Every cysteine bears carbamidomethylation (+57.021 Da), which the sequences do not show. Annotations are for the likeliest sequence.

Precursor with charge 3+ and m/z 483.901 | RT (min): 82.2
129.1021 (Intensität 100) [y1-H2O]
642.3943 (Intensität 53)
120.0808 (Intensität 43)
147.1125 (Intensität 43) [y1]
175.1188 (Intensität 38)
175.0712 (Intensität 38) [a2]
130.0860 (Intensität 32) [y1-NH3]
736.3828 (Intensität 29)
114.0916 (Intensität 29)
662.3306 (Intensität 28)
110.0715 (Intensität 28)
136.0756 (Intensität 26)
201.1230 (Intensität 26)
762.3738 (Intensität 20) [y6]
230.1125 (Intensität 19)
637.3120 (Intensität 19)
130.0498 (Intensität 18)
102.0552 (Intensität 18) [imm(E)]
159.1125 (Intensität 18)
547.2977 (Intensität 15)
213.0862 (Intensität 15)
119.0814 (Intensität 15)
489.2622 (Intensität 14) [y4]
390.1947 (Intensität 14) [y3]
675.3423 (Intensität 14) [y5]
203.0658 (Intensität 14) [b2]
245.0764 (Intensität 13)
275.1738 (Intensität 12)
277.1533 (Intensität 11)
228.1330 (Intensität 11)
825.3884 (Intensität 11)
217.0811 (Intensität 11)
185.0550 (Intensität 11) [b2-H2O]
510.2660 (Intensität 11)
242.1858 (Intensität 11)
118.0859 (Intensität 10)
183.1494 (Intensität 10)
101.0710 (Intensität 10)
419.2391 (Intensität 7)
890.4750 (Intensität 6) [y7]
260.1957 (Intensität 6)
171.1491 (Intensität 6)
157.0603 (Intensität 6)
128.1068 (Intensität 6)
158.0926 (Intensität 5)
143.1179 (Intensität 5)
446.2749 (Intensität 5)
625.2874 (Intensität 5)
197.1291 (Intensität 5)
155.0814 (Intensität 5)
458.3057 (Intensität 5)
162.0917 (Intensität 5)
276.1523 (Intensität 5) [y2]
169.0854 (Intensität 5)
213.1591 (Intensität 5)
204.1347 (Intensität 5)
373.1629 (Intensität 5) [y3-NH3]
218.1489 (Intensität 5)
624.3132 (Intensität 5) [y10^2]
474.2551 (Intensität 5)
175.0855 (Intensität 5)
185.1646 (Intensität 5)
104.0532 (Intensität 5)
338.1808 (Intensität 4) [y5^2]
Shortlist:
#1 DSDELKSWVNEK | 99%
Modified residues: none; Formula: C62H96N16O24; Share of listed intensity explained: 35%; Cleavages seen: 8 of 11; Protein: Spectrin alpha chain, non-erythrocytic 1 (Sptan1, P16546); Residues: 581-592; Residues the ladder does not order: D1-S2, D3-L5

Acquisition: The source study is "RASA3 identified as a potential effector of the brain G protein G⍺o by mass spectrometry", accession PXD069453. The sample originates from Mus musculus. The sample: material: whole brain lysate immunoprecipitate; treatment: control IgG IP; extract: gel plug in-gel tryptic digest. The peptides come from proteins digested with trypsin. Tandem mass spectra were obtained on Q Exactive Plus by means of HCD fragmentation.